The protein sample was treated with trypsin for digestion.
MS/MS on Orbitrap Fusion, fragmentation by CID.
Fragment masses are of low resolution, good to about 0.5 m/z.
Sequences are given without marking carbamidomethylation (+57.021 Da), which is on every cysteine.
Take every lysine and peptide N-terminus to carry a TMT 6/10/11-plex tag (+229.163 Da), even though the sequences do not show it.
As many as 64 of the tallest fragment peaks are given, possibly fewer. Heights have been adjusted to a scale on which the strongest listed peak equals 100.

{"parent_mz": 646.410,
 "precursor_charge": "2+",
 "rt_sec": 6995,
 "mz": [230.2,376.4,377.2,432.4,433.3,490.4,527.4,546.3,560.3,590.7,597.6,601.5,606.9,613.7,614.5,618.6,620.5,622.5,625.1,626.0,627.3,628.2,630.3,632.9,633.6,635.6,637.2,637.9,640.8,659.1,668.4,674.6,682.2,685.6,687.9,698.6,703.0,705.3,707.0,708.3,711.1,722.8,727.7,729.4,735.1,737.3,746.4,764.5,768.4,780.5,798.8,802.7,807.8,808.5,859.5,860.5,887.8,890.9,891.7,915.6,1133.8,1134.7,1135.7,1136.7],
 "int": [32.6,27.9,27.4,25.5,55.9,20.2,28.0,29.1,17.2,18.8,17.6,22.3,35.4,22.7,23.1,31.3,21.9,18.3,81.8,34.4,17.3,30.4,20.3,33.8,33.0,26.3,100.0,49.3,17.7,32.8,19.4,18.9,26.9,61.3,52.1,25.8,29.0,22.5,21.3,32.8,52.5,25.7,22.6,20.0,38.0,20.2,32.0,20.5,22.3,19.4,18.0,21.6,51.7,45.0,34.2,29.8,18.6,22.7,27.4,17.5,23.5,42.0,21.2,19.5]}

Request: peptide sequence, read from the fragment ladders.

Charge 2+ and m/z 646.410 put the neutral mass of the precursor at 1290.805 Da.

y series, read from the C-terminus, starting from water plus a proton (19.018):
y1 376.4: +357.4 = K(+229.16)
y2 433.3: +56.9 = G
y3 546.3: +113.0 = L/I
y ion 915.6: +369.3 = residues not identified by this step
Delta mass, final y ion to intact peptide (MH+): 376.2 = F with the terminal +229.16

b ladder from the N-terminus, baseline proton = 1.007:
b1 377.2: +376.2 = F with the terminal +229.16
b2 490.4: +113.2 = L/I
b4 746.4: +256.0 = a mass that would fit Q + Q
b5 859.5: +113.1 = L/I
Interval from the last b ion to the full peptide (MH+ less H2O): 414.3 = a gap that could be G + K(+229.16)

Combined: FL[256.0]LGK. These steps give only the mass of each gap. Leu and Ile weigh the same, so both are written L.

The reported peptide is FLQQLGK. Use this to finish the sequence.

QQ accounts for the 256.0 gap (calc. 256.117).
The peptide's calculated mass is 1290.807 Da.

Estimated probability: 0.99
Ions assigned: 376.4 -> y1 | 377.2 -> b1 | 433.3 -> y2 | 490.4 -> b2 | 546.3 -> y3 | 637.2 -> precursor-H2O 2+ | 729.4 -> b4-NH3 | 746.4 -> b4 | 859.5 -> b5 | 915.6 -> y6